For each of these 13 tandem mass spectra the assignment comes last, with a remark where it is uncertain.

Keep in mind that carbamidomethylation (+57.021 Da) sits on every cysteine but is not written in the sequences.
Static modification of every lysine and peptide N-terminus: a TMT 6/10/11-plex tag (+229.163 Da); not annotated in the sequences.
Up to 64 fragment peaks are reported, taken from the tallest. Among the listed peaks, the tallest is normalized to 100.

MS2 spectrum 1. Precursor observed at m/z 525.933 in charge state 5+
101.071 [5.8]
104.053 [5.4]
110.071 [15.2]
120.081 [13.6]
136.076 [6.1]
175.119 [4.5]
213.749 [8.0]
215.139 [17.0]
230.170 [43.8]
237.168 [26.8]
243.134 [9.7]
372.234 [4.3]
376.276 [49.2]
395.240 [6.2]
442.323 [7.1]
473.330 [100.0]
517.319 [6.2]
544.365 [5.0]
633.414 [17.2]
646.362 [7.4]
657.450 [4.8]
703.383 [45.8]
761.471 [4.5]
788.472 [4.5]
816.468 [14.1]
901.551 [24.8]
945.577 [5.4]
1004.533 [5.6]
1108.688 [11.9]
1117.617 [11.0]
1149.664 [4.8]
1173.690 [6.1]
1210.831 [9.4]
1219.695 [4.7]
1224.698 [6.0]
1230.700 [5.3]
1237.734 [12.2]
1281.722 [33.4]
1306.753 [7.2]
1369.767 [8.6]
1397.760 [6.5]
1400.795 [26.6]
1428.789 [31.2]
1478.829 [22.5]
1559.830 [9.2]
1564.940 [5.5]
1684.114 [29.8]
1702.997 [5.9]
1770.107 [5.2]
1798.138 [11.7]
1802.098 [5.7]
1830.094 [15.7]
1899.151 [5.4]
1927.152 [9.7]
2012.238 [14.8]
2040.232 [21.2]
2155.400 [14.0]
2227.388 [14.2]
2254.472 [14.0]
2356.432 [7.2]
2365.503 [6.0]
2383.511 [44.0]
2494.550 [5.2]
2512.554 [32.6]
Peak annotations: none made
Putative peptide: no confident match

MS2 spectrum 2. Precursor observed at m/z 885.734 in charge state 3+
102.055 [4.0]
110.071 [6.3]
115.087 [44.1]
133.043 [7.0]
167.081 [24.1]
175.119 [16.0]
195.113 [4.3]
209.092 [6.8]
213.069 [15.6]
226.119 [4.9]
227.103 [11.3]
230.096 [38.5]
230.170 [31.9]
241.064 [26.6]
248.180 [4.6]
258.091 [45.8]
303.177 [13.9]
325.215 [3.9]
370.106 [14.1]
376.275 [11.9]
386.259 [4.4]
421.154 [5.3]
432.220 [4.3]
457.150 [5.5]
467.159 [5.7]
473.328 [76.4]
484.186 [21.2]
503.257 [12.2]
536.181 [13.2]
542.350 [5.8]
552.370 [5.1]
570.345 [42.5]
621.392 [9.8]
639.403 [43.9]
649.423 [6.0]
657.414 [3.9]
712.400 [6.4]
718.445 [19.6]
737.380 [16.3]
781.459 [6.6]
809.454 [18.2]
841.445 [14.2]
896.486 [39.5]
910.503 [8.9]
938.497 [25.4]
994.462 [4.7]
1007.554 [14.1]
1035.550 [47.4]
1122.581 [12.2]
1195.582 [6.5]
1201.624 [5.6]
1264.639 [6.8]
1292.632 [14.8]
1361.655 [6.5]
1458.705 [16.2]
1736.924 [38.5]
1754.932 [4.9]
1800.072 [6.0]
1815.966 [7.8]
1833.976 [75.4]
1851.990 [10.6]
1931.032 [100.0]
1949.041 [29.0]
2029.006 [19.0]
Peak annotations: none made
Putative peptide: not identified

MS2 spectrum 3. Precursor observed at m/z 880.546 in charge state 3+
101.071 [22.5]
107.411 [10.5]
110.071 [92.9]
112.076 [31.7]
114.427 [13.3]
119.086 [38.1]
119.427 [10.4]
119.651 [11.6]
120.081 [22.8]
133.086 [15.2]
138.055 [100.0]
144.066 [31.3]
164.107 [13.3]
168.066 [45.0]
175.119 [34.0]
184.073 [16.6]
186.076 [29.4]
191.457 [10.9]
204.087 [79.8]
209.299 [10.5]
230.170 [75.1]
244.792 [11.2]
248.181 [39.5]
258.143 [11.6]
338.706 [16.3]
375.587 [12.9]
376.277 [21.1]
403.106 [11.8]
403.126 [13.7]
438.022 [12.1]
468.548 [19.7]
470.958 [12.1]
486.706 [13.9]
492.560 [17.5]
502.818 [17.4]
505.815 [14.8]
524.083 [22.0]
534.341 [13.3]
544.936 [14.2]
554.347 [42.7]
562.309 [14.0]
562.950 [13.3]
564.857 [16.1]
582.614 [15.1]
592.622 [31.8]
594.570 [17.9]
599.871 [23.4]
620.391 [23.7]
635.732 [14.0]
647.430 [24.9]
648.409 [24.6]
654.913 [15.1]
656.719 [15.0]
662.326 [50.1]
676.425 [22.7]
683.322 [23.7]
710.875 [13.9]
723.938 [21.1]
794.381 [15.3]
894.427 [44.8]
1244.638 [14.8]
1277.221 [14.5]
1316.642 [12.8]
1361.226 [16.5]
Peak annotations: none made
Putative peptide: unknown

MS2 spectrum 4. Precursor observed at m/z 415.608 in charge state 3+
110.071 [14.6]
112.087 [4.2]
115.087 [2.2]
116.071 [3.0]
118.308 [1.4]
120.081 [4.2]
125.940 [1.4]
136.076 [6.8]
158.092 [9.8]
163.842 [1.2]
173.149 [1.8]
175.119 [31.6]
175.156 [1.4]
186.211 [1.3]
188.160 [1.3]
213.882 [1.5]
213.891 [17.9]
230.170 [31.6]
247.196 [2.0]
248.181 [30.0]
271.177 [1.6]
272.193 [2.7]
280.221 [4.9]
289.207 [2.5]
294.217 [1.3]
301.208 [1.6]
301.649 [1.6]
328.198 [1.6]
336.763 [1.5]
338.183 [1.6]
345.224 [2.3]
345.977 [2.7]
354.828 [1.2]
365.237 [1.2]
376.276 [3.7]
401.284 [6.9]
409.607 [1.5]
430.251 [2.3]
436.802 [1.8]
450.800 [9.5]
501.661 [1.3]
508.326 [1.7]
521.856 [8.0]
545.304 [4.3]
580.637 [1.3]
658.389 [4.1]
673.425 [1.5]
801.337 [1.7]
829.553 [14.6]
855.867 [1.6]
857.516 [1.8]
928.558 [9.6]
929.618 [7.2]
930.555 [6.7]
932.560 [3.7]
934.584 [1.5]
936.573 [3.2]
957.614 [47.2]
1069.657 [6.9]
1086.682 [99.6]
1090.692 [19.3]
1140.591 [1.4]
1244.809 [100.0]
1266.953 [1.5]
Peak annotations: {"p": 1244.809, "b5": 957.614, "y1": 175.119, "tag ion": 230.170, "b3": 829.553, "y1-NH3": 158.092, "b4 2+": 450.800, "a5": 929.618, "y5": 545.304, "R-NH3 immonium": 112.087, "y6": 658.389, "y3": 345.224, "y2-NH3": 271.177, "y3-NH3": 328.198, "p-H2O 3+": 409.607, "b1 2+": 294.217}
Putative peptide: KLEAGIR, probability 90%
Theoretical neutral mass: 1243.8018 Da
Share of listed intensity explained: 48%
Protein match: ATP-dependent RNA helicase A (DHX9, Q08211)
Order not shown by the fragments: none

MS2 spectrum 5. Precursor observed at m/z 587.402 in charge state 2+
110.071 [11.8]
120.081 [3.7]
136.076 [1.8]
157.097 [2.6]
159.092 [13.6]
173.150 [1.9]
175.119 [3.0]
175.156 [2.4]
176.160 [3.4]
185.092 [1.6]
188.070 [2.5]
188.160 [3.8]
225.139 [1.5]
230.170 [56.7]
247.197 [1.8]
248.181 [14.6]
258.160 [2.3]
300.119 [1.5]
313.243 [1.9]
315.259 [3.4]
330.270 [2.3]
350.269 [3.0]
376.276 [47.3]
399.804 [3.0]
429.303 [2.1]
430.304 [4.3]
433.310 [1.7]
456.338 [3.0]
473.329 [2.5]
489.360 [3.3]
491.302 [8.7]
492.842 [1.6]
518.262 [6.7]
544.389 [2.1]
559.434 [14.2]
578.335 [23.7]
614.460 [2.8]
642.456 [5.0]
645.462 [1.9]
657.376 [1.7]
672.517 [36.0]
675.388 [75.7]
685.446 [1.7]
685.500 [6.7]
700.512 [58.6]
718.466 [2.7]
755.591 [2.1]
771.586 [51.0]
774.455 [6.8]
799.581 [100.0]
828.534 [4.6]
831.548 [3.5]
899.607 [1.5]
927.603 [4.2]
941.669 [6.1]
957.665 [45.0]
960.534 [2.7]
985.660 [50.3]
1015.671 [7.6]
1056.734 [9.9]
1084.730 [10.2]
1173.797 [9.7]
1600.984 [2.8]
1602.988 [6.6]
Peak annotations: {"tag ion": 230.170, "y1": 376.276, "p": 1173.797, "y6": 831.548, "a1": 315.259, "y2": 489.360, "b2": 456.338, "y5": 718.466, "b5": 685.446}
Putative peptide: LITAGIK, probability 30%; alternatively something else, probability 70%

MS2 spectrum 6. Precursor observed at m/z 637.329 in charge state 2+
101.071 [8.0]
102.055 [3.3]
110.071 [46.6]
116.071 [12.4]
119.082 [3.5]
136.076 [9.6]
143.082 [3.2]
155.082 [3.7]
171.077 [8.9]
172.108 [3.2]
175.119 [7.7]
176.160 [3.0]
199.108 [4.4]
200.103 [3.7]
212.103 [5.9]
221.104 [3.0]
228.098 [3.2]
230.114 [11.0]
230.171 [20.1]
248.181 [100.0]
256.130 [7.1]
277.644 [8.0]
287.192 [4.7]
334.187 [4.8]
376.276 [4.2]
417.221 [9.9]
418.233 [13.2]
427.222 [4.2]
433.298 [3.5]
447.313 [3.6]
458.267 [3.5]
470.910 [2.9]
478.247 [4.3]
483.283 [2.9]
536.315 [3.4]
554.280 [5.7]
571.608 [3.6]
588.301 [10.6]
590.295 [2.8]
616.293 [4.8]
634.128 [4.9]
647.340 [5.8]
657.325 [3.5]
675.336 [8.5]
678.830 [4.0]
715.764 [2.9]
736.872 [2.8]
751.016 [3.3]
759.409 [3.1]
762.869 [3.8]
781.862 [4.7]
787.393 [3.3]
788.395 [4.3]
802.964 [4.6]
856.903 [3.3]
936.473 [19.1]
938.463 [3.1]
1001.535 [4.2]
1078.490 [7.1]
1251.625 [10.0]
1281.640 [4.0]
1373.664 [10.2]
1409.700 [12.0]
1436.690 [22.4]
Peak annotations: none made
Putative peptide: no confident match

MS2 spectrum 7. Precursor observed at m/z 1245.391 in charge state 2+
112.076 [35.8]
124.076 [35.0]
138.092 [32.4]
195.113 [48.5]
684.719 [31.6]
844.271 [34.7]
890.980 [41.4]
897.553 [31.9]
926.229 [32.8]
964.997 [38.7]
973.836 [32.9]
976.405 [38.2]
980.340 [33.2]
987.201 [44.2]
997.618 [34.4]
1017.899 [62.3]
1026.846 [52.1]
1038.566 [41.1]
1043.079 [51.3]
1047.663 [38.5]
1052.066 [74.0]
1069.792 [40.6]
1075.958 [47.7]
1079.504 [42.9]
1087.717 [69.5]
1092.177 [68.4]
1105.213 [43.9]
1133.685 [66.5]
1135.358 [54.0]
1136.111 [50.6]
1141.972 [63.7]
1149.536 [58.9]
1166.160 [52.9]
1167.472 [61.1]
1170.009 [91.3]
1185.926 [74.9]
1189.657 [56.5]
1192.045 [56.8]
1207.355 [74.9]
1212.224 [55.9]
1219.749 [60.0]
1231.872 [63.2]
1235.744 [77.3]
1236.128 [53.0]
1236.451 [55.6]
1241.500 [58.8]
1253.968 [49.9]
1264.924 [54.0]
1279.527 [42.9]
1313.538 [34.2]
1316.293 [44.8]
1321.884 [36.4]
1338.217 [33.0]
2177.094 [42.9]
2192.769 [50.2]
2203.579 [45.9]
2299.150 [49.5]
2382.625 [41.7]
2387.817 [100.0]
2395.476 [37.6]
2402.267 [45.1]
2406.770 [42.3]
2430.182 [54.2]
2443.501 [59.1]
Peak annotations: none made
Putative peptide: unassigned

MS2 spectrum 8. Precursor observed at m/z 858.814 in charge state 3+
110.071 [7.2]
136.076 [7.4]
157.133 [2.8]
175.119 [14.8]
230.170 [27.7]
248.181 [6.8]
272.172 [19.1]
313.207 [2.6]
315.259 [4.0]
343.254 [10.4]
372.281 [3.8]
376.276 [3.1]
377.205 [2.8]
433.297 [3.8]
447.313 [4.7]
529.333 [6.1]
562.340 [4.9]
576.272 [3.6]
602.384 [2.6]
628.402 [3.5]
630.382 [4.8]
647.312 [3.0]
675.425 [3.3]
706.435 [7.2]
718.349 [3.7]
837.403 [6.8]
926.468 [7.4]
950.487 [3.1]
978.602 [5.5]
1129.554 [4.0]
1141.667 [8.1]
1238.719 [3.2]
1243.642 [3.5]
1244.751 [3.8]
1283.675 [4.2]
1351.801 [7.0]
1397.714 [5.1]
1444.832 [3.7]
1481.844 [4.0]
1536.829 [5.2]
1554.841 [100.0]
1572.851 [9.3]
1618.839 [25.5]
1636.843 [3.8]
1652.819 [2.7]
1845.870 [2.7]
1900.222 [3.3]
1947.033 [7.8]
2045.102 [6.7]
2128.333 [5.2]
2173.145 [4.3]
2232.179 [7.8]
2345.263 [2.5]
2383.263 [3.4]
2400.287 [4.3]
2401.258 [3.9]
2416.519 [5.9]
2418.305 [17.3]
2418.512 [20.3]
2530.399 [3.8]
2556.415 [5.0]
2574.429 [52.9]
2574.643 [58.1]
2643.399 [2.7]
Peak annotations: {"p": 2574.429, "tag ion": 230.170, "y1": 175.119, "b1": 343.254, "y18": 2232.179, "y16": 1947.033, "H immonium": 110.071, "b2": 529.333, "a1": 315.259, "b3": 628.402}
Putative peptide: IWVRSSDFHVHQTITHLLR, probability 35%; alternatively something else, probability 65%

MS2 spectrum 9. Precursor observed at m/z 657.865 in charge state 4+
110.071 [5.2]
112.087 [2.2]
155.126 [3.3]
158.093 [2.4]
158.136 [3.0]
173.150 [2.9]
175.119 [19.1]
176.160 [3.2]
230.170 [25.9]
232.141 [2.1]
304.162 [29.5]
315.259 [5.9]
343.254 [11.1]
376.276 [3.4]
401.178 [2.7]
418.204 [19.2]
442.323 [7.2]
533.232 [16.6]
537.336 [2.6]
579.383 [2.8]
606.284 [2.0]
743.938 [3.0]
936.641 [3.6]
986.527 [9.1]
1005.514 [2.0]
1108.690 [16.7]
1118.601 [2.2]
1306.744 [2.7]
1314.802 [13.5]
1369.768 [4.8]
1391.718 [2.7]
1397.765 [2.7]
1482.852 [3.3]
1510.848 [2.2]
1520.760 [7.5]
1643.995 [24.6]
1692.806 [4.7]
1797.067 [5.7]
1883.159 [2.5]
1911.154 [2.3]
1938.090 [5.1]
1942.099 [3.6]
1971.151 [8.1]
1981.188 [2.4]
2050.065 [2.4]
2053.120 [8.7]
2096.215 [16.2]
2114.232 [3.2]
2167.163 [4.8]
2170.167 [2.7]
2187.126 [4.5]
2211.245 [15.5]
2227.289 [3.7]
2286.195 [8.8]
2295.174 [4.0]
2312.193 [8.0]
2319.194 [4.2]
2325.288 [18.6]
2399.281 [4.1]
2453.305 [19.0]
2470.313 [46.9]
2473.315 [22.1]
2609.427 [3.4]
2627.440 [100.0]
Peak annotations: none made
Putative peptide: no reliable match

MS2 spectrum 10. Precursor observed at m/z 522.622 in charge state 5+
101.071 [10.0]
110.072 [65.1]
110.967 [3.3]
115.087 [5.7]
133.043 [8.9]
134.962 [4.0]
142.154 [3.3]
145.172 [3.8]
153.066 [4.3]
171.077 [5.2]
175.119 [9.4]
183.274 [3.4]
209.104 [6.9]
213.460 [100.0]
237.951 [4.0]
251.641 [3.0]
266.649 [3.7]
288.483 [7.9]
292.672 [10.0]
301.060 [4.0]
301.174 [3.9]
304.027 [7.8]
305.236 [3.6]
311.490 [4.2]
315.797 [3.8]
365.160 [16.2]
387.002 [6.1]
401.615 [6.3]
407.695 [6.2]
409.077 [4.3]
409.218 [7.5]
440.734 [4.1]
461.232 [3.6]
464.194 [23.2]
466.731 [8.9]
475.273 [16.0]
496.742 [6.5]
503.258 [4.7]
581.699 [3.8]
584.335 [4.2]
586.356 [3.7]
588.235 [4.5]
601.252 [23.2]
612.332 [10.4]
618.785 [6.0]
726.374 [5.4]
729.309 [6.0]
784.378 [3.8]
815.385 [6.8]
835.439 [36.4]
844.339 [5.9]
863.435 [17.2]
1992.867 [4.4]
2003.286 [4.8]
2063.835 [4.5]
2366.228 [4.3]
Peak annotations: none made
Putative peptide: none found

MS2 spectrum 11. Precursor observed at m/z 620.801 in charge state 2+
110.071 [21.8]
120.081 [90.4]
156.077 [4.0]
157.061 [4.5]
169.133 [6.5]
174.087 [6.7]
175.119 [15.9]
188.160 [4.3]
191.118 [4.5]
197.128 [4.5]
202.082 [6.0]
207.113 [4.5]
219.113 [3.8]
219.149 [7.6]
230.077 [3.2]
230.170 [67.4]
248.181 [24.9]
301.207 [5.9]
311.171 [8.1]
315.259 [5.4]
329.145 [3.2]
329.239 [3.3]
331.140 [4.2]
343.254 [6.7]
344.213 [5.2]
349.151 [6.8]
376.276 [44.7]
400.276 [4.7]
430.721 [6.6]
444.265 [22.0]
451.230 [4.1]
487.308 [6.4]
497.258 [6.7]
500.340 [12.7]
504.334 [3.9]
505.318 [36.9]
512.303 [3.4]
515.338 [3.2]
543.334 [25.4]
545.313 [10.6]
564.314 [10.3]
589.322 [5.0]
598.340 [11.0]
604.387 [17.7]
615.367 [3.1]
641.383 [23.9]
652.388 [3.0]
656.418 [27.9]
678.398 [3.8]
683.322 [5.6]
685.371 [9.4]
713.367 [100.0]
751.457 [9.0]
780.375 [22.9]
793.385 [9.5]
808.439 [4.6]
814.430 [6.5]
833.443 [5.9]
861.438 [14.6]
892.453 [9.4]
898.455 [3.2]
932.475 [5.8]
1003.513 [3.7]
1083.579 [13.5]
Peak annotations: none made
Putative peptide: no reliable match

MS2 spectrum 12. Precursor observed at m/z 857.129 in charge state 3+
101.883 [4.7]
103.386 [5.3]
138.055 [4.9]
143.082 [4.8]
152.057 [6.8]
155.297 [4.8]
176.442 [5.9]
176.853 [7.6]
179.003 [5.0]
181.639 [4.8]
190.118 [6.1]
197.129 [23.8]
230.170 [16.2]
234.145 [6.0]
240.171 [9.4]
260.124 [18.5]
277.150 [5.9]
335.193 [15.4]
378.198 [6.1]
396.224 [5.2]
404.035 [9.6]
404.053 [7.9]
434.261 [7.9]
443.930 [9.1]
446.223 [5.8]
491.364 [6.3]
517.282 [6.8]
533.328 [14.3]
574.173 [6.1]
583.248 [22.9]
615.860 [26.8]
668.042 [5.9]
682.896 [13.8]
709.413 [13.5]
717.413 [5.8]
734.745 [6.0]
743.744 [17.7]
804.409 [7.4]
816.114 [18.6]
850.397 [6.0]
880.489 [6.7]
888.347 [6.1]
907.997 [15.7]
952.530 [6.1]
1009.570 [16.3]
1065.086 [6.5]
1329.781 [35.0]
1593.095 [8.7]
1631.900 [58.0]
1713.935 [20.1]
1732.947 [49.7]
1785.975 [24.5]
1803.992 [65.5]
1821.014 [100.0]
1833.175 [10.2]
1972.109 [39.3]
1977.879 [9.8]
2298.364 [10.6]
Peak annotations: none made
Putative peptide: no confident match

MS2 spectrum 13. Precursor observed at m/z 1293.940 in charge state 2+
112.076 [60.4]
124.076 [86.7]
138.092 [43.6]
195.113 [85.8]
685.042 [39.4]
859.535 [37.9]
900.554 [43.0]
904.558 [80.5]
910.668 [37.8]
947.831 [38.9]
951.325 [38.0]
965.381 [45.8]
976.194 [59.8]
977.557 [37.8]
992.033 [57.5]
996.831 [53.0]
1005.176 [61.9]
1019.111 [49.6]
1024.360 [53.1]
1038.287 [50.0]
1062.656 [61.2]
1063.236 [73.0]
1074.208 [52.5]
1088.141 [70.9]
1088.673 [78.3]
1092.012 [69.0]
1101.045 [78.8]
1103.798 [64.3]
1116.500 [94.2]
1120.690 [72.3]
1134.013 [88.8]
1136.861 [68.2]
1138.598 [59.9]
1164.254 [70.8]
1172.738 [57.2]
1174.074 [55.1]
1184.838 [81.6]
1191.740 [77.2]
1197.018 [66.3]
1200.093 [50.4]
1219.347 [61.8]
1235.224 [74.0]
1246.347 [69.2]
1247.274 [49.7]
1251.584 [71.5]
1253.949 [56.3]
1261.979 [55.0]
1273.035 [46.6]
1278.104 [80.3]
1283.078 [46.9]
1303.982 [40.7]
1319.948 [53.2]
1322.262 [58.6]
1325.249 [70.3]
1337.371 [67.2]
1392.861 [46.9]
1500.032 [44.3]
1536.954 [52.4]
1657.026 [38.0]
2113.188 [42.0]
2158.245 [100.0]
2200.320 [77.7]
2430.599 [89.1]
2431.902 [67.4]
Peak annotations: none made
Putative peptide: not identified

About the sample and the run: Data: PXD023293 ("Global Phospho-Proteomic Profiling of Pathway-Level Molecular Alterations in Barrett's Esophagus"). Origin (species): Homo sapiens. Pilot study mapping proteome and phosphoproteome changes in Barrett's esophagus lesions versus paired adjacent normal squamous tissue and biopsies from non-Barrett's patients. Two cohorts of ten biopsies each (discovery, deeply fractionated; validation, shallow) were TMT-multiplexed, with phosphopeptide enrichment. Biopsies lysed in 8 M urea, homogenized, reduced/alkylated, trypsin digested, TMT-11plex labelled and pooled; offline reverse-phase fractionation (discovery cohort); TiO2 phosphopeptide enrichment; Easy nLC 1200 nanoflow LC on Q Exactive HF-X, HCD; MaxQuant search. Protein cleavage by trypsin. The instrument was Q Exactive HF-X. Note that fragments of known charge are reported as if singly charged.